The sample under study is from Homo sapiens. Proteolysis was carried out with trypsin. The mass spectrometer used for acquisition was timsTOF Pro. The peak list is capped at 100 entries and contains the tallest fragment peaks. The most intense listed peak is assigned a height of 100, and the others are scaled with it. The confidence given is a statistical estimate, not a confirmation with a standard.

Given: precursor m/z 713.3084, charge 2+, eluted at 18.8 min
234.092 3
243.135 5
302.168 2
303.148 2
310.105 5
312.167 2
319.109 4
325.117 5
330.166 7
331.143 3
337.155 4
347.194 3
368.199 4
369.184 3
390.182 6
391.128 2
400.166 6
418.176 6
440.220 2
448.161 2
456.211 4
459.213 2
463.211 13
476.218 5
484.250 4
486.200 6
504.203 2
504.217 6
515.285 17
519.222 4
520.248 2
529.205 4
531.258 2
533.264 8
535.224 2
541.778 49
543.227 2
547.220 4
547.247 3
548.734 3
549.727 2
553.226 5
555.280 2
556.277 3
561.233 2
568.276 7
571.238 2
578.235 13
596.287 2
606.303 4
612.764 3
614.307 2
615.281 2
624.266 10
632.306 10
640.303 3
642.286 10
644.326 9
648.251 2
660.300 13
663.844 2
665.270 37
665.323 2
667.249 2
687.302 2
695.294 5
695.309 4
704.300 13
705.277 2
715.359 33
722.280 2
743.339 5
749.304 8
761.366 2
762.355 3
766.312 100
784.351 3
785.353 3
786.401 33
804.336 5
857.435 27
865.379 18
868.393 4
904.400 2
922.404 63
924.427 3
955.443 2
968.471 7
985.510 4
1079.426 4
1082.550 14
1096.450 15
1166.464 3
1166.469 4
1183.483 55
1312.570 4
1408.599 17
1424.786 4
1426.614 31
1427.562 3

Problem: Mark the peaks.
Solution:
- 463.211: y3
- 578.235: y4
- 665.270: y5
- 766.312: y6
- 865.379: y7
- 922.404: y8
- 1096.450: y9
- 548.734: y9^2
- 1183.483: y10
- 243.135: b2
- 330.166: b3
- 504.217: b4
- 561.233: b5
- 660.300: b6
- 648.251: y5-NH3
- 904.400: y8-H2O
- 1079.426: y9-NH3
- 1166.464: y10-NH3
- 486.200: b4-H2O
- 543.227: b5-H2O
- 642.286: b6-H2O
- 743.339: b7-H2O
- 302.168: a3
- 476.218: a4
- 632.306: a6
- 704.300: parent-H2O^2
- 319.109: SC[Propionamide]G internal
- 331.143: C[Propionamide]GV internal
- 391.128: ESC[Propionamide] internal
- 418.176: SC[Propionamide]GV internal

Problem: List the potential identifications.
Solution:
  LESC[Propionamide]GVTSDNC[Propionamide]R 99%

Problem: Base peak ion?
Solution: The peak at m/z 766.312 is assigned to y6, which represents the last 6 residues (TSDNCR), charge 1+.

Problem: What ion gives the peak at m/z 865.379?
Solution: Assignment for m/z 865.379: y7, i.e. the last 7 residues (VTSDNCR), charge 1+.